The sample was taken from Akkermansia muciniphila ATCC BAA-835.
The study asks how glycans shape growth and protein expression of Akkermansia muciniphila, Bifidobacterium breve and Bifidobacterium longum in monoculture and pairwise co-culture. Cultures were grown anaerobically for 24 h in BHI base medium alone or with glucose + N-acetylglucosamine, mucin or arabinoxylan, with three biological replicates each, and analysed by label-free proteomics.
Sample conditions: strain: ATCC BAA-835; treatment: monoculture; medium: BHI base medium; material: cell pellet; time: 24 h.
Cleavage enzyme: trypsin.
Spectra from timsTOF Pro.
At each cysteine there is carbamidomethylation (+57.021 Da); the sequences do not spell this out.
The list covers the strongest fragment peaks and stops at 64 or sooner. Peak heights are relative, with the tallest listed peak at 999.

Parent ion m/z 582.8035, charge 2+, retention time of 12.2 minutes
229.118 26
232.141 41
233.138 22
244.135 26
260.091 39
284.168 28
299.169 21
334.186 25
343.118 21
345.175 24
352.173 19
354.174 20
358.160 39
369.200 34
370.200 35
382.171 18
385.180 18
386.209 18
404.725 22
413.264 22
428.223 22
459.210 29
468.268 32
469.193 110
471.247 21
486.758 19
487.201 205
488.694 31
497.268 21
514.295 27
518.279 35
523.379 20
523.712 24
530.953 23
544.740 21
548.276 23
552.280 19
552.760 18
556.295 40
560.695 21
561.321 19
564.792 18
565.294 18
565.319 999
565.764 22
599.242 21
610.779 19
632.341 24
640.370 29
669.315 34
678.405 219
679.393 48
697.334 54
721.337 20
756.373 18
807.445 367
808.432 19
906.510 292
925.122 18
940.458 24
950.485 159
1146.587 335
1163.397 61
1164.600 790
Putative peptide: EEVELPVHGR
Confidence: confident, 99%
Calculated monoisotopic mass: 1163.5935 Da
Mass error: -0.9 ppm
Backbone bonds with an ion: 8 of 9
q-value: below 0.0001
Species: Akkermansia muciniphila
Precursor neutral mass: 1163.592 Da
Order not fixed by the main ion series: G9-R10
Labelled peaks: 565.319 y5, 1164.600 prec, 807.445 y7, 906.510 y8, 678.405 y6, 487.201 b4, 469.193 b4-H2O, 697.334 b6, 232.141 y2, 358.160 b3, 518.279 y9++, 369.200 y3, 468.268 y4, 459.210 a4, 229.118 internal EV, 334.186 internal PVH, 352.173 y3-NH3